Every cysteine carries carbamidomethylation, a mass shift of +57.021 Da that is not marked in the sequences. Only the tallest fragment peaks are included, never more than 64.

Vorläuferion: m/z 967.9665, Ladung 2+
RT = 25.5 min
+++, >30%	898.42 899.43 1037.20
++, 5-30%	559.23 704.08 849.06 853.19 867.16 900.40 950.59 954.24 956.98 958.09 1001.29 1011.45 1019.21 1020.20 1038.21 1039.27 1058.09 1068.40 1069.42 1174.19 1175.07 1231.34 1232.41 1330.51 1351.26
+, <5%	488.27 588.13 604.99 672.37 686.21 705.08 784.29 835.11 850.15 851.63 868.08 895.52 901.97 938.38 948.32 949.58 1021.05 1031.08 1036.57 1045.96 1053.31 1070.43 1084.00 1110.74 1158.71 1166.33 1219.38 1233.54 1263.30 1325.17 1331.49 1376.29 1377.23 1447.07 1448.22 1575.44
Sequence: TSDDWVYGLPELAQGQR
Assignment confidence: 0.99
Mods: none; Molecular formula: C85H127N23O29; Share of listed intensity explained: 70%; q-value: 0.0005
Peak labels: 898.42: y8, 1037.20: b9, 899.43: y8 M+1, 1068.40: y10, 1038.21: b9 M+1, 1231.34: y11, 1019.21: b9-18, 1232.41: y11 M+1, 1069.42: y10 M+1, 1020.20: b9-18 M+1, 867.16: b7, 704.08: b6, 559.23: y5, 1011.45: y9, 1330.51: y12, 849.06: b7-18, 686.21: b6-18, 868.08: b7 M+1, 488.27: y4, 1263.30: b11, 1575.44: b14, 672.37: y6, 1331.49: y12 M+1, 705.08: b6 M+1, 850.15: b7-18 M+1, 604.99: b5, 784.29: y7-17

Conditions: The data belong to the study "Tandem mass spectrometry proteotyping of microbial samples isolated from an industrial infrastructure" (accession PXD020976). Proteins were subjected to digestion with trypsin. The instrument used was LTQ Orbitrap. Low-resolution MS/MS; allow 0.5 m/z on fragment masses.